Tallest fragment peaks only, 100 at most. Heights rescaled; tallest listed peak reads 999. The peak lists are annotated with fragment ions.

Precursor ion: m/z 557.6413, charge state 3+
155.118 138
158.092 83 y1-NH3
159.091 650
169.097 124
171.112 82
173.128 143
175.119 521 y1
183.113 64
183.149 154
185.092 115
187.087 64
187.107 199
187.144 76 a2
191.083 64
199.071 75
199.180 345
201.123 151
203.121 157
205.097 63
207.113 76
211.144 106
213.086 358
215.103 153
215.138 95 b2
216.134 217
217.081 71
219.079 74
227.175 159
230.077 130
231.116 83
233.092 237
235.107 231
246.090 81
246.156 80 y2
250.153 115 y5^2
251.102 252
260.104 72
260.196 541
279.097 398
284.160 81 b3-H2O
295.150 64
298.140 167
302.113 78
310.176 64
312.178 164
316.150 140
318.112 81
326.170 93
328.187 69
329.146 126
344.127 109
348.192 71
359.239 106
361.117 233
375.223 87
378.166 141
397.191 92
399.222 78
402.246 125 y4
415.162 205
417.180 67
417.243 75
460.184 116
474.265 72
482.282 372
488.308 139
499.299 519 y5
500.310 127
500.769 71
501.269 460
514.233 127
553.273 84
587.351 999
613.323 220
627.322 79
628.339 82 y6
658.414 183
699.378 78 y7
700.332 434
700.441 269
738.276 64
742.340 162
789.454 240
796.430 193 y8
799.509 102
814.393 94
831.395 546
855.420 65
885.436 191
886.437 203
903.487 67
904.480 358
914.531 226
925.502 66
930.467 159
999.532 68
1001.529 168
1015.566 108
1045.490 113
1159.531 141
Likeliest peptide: ITSLFVVDPAEPGVAR
Probability: 90%
Molecular formula: C76H123N19O23 | Matched intensity: 12% | Backbone bonds with an ion: 8 of 15 | Protein: Arabinose 5-phosphate isomerase (kdsD, Q5LWM9) | Observed mass: 1669.902 Da | Residues the ladder does not order: I1-T2, S3-D8, G13-V14
Apparently also in the isolation window: YDVMNDVMSMGIHR/3 at m/z 556.58, with b2 279.097, y2 312.178, b3 378.166, y4 482.282, y5 613.323, b6 738.276, y7 831.395, y8 930.467, y9 1045.490, y10 1159.531

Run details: The study's record names Alteromonas macleodii and Ruegeria pomeroyi DSS-3. The sample: strain: DSS-3; material: cells; medium: acetate. The proteins underwent trypsin digestion. Spectra were acquired on Orbitrap Fusion.